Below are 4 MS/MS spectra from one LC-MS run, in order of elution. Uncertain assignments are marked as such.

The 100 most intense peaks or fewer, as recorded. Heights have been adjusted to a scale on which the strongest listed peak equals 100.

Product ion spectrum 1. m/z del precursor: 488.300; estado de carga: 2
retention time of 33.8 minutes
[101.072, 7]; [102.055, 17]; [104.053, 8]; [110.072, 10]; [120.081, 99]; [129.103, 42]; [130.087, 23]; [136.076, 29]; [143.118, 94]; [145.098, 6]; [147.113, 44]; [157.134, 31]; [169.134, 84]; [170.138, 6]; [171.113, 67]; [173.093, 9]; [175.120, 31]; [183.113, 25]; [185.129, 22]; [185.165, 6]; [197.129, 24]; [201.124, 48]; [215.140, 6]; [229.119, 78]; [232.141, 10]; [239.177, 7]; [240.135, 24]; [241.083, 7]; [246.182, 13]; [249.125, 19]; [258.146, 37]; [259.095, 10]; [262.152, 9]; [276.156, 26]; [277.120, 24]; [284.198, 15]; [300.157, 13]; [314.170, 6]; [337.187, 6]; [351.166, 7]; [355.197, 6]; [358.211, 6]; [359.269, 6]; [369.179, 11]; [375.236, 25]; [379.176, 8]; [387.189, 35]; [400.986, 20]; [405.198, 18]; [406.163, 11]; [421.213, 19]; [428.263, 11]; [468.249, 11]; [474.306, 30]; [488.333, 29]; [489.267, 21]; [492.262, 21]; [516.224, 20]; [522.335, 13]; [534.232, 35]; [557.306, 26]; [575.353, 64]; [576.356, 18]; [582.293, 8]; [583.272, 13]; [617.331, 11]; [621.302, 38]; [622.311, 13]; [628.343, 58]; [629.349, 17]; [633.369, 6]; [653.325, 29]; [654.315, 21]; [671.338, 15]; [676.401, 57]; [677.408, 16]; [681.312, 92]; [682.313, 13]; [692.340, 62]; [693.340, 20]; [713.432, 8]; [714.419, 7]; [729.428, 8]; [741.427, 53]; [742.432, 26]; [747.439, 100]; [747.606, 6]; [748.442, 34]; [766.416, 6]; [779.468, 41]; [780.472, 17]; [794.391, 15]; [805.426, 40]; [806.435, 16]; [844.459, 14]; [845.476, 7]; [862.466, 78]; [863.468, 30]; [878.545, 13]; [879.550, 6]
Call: PVSAVYIVK (confidence 90%)
Modified residues: none | Share of listed intensity explained: 15% | Bonds covered: 7 of 8 | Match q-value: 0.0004
Identified fragments: 147.113: y1, 246.182: y2, 359.269: y3, 522.335: y4, 779.468: y7, 878.545: y8, 197.129: b2, 355.197: b4, 617.331: b6, 129.103: y1-H2O, 130.087: y1-NH3, 337.187: b4-H2O, 169.134: a2, 136.076: imm Y, 170.138: a2 iso1, 780.472: y7 iso1, 879.550: y8 iso1

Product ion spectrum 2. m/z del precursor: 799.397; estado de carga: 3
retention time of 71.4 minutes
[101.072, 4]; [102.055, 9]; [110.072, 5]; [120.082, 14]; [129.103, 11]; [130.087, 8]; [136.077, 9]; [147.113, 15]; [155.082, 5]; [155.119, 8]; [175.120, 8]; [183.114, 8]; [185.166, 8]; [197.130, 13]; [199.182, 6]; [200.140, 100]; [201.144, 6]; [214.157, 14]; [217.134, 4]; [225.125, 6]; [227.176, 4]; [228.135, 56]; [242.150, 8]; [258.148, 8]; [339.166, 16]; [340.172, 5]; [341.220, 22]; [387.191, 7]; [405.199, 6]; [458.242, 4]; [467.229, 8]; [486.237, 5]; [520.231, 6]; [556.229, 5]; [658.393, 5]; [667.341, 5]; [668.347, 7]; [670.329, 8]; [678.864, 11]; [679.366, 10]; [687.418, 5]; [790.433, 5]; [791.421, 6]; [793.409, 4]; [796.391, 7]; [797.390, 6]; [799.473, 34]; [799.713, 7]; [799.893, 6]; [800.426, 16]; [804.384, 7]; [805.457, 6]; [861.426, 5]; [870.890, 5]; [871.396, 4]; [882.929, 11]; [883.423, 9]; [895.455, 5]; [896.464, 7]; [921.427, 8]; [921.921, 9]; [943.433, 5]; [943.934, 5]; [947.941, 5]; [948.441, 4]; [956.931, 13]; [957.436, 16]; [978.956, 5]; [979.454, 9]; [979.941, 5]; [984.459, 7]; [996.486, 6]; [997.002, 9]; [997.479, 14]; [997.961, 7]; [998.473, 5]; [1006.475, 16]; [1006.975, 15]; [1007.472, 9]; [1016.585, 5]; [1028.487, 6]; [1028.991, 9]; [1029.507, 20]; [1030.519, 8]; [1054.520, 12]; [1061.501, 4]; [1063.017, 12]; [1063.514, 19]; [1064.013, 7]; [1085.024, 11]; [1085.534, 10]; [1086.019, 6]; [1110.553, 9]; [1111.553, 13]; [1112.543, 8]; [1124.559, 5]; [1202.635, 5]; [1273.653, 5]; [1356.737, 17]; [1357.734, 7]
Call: NIIVATGSEVTPFPGIEIDEEK with a potassium ion in place of a proton (+37.956 Da) (unlocalised) (confidence 40%); else something unlisted (confidence 60%)
Identified fragments: 147.113: y1, 405.199: y3, 520.231: y4, 1029.507: y9, 1273.653: y11, 943.433: y17^2, 978.956: y18^2, 1028.487: y19^2, 1085.024: y20^2, 228.135: b2, 341.220: b3, 129.103: y1-H2O, 130.087: y1-NH3, 258.148: y2-H2O, 387.191: y3-H2O, 200.140: a2, 793.409: parent-H2O^3, 102.055: imm E, 120.082: imm F, 201.144: a2 iso1, 943.934: y17^2 iso1, 979.454: y18^2 iso1, 1028.991: y19^2 iso1, 1030.519: y9 iso1, 1085.534: y20^2 iso1

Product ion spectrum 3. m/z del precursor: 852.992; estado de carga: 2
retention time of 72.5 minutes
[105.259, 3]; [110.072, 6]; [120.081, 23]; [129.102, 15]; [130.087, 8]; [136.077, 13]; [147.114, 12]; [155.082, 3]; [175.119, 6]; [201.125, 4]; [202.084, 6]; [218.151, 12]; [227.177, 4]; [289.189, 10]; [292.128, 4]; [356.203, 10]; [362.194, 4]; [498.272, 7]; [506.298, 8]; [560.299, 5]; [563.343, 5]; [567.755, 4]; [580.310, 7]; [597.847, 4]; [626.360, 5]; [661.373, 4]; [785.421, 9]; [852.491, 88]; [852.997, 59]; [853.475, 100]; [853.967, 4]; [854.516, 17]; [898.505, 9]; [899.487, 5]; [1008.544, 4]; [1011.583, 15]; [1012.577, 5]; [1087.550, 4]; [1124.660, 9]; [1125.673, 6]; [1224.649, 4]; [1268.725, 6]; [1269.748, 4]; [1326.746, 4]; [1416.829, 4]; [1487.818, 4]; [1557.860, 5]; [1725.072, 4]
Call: RGILETDLLLSGFAAK picked at isotope +1 (confidence 99%)
Modified residues: none | Share of listed intensity explained: 57% | Bonds covered: 8 of 15 | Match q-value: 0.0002
Identified fragments: 147.114: y1, 218.151: y2, 289.189: y3, 580.310: y6, 785.421: b7, 898.505: b8, 1011.583: b9, 506.298: b9^2, 1124.660: b10, 1268.725: b12, 1557.860: b15, 129.102: y1-H2O, 130.087: y1-NH3, 201.125: y2-NH3, 597.847: b11-NH3^2, 626.360: b12-NH3^2, 852.491: parent^2, 227.177: IL internal, 292.128: SGF internal, 120.081: imm F, 852.997: parent^2 iso1, 1125.673: b10 iso1

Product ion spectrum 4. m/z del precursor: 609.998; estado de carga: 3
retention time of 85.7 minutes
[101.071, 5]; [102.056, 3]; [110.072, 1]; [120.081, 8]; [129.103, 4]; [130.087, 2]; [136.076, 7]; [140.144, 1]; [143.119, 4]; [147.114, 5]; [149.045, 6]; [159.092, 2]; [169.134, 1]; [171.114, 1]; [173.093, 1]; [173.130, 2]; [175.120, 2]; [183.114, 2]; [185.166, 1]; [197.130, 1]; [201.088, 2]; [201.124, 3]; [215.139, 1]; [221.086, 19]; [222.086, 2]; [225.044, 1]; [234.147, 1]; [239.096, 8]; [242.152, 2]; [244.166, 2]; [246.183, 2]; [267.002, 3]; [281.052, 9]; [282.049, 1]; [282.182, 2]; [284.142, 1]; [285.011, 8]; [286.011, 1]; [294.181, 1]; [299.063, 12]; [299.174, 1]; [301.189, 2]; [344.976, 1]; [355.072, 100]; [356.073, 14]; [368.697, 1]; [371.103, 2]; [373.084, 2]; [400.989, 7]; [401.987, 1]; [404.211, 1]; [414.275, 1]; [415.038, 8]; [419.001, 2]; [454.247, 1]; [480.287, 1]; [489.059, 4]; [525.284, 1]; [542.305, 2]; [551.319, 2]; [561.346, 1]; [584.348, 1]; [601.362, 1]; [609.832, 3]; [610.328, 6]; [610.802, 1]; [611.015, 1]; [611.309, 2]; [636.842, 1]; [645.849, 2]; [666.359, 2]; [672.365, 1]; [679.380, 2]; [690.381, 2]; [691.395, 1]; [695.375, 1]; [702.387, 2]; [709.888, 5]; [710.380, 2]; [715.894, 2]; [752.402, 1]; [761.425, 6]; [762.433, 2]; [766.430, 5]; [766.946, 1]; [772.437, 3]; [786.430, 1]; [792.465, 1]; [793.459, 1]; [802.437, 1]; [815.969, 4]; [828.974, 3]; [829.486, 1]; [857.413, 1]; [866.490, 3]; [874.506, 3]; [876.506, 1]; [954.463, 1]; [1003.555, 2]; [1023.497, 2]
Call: PWLGAQTAEIAEFLGPK (confidence 90%)
Modified residues: none | Share of listed intensity explained: 15% | Bonds covered: 12 of 16 | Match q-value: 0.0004
Identified fragments: 147.114: y1, 244.166: y2, 301.189: y3, 414.275: y4, 561.346: y5, 690.381: y6, 761.425: y7, 874.506: y8, 1003.555: y9, 284.142: b2, 454.247: b4, 525.284: b5, 954.463: b9, 129.103: y1-H2O, 130.087: y1-NH3, 672.365: y6-H2O, 101.071: imm Q, 102.056: imm E, 120.081: imm F, 159.092: imm W, 762.433: y7 iso1

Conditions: The sample is from Saccharomyces cerevisiae. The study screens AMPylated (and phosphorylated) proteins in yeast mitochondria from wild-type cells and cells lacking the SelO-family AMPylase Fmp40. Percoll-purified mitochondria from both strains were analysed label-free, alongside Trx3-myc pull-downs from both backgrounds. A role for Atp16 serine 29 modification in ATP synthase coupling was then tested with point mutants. Conditions of this sample: material: mitochondria; genotype: wild type; method: Orbitrap Exploris 480, DDA positive mode. The protease used was trypsin. Fragmentation was carried out by HCD.